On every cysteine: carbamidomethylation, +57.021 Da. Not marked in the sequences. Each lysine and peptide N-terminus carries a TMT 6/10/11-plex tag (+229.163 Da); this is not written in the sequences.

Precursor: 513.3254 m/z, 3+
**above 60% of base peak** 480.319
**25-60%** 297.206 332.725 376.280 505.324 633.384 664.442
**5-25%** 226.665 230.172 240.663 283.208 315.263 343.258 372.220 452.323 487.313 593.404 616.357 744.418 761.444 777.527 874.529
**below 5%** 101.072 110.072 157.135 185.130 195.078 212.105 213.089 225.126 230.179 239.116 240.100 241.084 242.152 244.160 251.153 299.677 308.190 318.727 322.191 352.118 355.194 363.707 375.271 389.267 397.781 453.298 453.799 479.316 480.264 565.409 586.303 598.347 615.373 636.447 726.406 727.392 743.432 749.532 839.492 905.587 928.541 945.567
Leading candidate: LHLALQQEK (99%)
Modifications: only the fixed ones
Molecular formula: C64[13C]8H122N16[15N]2O18
Monoisotopic mass: 1536.9394 Da
Backbone bonds with an ion: 8 of 8
Observed mass: 1536.954 Da
Order not fixed by the main ion series: none
Identified fragments: 101.072 [Imm-Q]; 110.072 [Imm-H]; 157.135 [internal-LA-CO]; 185.130 [internal-LA]; 230.172 [whole tag]; 240.663 [b2^2+]; 242.152 [internal-LQ]; 244.160 [y2-H2O^2+]; 251.153 [internal-HL]; 297.206 [b3^2+]; 308.190 [y3-H2O^2+]; 315.263 [a1]; 322.191 [internal-HLA]; 332.725 [b4^2+]; 343.258 [b1]; 372.220 [y4-H2O^2+]; 376.280 [y1]; 389.267 [b5^2+]; 452.323 [a2]; 453.298 [b6^2+]; 453.799 [b6^2+ M+1]; 480.319 [b2]; 487.313 [y2-H2O]; 505.324 [y2]; 565.409 [a3]; 593.404 [b3]; 615.373 [y3-H2O]; 616.357 [y3-NH3]; 633.384 [y3]; 636.447 [a4]; 664.442 [b4]; 743.432 [y4-H2O]; 744.418 [y4-NH3]; 749.532 [a5]; 761.444 [y4]; 777.527 [b5]; 874.529 [y5]; 905.587 [b6]; 928.541 [y6-NH3]; 945.567 [y6]

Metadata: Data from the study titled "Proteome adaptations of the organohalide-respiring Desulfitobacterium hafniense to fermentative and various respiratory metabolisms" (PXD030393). Species of origin: Desulfitobacterium hafniense DCB-2. Conditions of this sample: strain: DCB-2; material: cells; extract: OFF-Gel peptide fraction; fraction: 09. enzyme=trypsin. Fragmentation by HCD; spectra measured on Orbitrap Fusion Lumos.